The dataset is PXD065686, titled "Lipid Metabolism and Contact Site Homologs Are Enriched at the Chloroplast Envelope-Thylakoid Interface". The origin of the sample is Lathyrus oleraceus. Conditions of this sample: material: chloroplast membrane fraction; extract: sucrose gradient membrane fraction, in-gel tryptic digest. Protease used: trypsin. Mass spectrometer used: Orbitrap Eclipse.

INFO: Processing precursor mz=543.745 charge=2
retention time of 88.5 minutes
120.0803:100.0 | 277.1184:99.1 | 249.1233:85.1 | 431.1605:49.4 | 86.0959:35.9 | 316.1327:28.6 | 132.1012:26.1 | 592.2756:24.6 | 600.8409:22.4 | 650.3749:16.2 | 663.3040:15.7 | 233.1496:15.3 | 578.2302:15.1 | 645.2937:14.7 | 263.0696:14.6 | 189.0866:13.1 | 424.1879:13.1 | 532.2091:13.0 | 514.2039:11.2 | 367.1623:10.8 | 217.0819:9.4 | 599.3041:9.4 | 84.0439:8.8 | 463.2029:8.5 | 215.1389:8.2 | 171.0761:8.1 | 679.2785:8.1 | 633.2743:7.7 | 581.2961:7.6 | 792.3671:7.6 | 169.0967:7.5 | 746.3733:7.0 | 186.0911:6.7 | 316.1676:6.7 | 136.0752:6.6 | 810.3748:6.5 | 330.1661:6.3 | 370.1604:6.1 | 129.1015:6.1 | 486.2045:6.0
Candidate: FEFPAM[Oxidation]DTL, probability 0.99
Monoisotopic mass: 1085.4739 Da
Explained intensity: 82%
Neutral mass: 1085.475 Da
Order not fixed by the main ion series: F1-E2, P4-A5, M6-D7
Matched peaks: 84.04 (immonium E-H2O), 86.10 (immonium L/I), 120.08 (immonium F), 132.10 (y1), 169.10 (internal PA), 189.09 (internal DT-CO), 215.14 (y2-H2O), 217.08 (internal DT), 233.15 (y2), 249.12 (a2), 263.07 (internal M[Oxidation]D), 277.12 (b2), 316.13 (internal PAM[Oxidation]), 316.17 (internal FPA), 330.17 (y3-H2O), 424.19 (b3), 431.16 (internal PAM[Oxidation]D), 463.20 (internal FPAM[Oxidation]), 532.21 (internal PAM[Oxidation]DT), 592.28 (b5), 599.30 (y6-CH4SO), 645.29 (y6-H2O), 663.30 (y6), 746.37 (y7-CH4SO), 792.37 (y7-H2O), 810.37 (y7)